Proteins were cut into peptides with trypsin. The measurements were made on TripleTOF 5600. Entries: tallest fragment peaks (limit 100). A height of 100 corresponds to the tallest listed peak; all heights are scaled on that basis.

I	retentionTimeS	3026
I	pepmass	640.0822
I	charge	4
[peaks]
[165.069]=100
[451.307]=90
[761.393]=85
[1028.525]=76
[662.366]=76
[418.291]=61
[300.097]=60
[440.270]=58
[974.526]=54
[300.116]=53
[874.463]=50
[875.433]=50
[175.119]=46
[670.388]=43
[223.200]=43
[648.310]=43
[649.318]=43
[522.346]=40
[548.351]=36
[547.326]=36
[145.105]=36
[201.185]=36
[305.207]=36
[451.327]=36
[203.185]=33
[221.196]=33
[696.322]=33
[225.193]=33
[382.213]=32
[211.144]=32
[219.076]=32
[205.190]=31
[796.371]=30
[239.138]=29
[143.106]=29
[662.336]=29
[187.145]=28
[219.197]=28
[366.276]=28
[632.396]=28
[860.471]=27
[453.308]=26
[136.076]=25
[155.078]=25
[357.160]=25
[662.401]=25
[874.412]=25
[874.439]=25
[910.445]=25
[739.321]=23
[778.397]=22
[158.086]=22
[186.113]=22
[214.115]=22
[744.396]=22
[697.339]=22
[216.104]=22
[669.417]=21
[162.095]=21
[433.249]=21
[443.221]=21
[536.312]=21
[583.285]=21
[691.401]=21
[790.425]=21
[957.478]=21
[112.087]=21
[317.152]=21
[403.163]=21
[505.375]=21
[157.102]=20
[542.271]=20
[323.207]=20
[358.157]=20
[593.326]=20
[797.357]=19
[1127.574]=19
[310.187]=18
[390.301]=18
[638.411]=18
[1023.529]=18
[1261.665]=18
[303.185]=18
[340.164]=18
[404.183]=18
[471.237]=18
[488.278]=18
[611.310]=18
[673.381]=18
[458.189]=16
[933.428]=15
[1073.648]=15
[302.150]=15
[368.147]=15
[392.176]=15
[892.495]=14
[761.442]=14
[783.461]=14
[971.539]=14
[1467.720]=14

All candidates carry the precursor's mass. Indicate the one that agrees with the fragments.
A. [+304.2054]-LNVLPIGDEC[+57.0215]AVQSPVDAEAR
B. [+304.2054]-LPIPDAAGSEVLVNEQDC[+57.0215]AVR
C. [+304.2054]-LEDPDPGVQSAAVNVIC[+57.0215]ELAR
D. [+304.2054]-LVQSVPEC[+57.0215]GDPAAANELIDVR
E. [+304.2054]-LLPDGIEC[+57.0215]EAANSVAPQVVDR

The answer is [+304.2054]-LEDPDPGVQSAAVNVIC[+57.0215]ELAR, option C.

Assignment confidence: 99%
Annotation:
y1	175.119
y4	488.278
y5	648.310
y6	761.393
y7	860.471
y8	974.526
b1	418.291
b3	662.366
b5	874.439
b7	1028.525
b8	1127.574
y8-17	957.478
b12-17	1467.720
a1	390.301
Imm-R-17	112.087